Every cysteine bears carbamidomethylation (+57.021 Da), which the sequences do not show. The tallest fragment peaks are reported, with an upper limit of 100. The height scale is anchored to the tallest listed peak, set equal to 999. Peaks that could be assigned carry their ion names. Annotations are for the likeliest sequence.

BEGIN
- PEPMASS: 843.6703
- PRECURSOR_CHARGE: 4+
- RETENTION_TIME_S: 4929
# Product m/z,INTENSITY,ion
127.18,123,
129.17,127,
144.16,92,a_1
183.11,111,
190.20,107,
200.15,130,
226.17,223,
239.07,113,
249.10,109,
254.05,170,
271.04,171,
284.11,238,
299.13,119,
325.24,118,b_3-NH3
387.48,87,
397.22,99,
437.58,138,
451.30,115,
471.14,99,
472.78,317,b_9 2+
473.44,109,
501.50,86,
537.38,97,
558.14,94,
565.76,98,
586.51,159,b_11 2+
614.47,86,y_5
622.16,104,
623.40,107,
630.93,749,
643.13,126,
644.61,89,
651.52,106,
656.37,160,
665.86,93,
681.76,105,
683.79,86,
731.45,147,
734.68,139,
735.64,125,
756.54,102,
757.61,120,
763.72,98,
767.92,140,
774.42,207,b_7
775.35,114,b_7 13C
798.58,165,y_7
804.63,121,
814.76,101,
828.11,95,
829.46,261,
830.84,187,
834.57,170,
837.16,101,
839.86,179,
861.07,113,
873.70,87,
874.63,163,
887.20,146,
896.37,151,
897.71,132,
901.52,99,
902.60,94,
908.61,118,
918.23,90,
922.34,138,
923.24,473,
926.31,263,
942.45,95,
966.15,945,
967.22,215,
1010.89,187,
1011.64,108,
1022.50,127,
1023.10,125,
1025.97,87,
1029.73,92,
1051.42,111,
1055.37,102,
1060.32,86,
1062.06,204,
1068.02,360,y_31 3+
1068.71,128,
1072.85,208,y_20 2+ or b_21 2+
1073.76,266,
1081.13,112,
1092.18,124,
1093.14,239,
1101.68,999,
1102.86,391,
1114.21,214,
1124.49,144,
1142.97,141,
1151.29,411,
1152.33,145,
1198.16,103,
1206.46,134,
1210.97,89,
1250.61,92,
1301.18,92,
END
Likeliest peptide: K[+43.0058]VASSEEVAQVGTISANGDKEIGEMIAHAMQK, 70%; else [+43.0058]-KVASSEEVAQVGTISANGDKEIGEMIAHAMQK, 15%
The fragments leave the site open.

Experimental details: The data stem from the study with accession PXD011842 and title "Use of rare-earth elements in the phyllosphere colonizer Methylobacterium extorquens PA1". The material is from Methylorubrum extorquens PA1. enzyme=trypsin. The instrument in this experiment was Orbitrap Fusion; ions were fragmented by HCD. Expect fragment mass errors of up to 0.5 m/z.